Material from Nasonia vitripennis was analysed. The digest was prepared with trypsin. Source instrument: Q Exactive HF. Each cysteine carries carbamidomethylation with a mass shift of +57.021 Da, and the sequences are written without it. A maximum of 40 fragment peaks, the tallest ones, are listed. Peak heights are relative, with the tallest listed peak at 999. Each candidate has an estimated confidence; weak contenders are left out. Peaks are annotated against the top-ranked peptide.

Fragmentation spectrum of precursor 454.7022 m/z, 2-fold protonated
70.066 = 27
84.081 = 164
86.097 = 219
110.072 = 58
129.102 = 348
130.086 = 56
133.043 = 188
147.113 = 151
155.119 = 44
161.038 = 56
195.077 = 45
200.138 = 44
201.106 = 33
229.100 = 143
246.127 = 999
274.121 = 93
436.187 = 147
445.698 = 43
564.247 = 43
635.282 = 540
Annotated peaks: 147.113: y1 +K | 436.187: y3 +CE | 564.247: y4 +Q | 635.282: y5 +A | 274.121: b2 +CI | 129.102: y1-H2O | 130.086: y1-NH3 | 133.043: a1 | 246.127: a2 | 445.698: precursor-H2O++ | 84.081: imm K-NH3 | 86.097: imm L/I
Likeliest peptide: CIAQCEK
ID confidence: 99%
Modified residues: only the fixed ones
Chemical formula: C35H61N11O13S2
Calculated monoisotopic mass: 907.3892 Da
Intensity explained: 87%
Source protein: Stress-induced-phosphoprotein 1 (100119701, A0A7M7G5E0)
Location: 287-293
Observed mass: 907.390 Da